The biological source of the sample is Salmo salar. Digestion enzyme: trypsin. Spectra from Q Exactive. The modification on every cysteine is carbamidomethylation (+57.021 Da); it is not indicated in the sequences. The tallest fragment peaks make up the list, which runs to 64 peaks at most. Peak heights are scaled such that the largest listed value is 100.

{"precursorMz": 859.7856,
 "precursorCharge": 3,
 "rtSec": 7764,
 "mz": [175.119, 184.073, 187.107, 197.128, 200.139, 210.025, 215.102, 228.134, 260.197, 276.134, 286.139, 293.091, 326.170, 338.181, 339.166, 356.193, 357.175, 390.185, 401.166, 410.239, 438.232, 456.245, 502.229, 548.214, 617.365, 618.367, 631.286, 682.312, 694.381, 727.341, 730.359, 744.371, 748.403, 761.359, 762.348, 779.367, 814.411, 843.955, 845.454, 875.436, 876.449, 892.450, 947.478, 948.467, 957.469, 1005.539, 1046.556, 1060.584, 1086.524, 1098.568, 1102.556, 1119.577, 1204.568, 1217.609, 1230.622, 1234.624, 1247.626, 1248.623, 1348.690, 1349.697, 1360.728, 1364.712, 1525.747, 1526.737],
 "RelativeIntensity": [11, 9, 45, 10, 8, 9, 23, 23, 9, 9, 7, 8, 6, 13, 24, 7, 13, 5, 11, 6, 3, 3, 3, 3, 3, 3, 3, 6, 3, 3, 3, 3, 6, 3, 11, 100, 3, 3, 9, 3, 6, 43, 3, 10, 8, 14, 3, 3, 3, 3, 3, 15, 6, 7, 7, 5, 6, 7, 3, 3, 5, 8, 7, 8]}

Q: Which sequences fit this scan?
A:
#1 ELNVGGATNTFLLQNLLPNTEYR | almost certain

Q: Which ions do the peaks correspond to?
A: 175.119: y1; 200.139: LN-CO internal; 228.134: LN internal; 338.181: y2; 339.166: b3-H2O; 356.193: LQN internal; 357.175: b3; 390.185: y6 2+; 438.232: b4-H2O; 456.245: b4; 682.312: y5; 761.359: y6-H2O; 762.348: y6-NH3; 779.367: y6; 875.436: y7-NH3; 892.450: y7; 957.469: b10; 1005.539: y8; 1086.524: b11-H2O; 1102.556: y9-NH3; 1119.577: y9; 1217.609: b12; 1230.622: y10-NH3; 1247.626: y10; 1248.623: y10 M+1; 1360.728: y11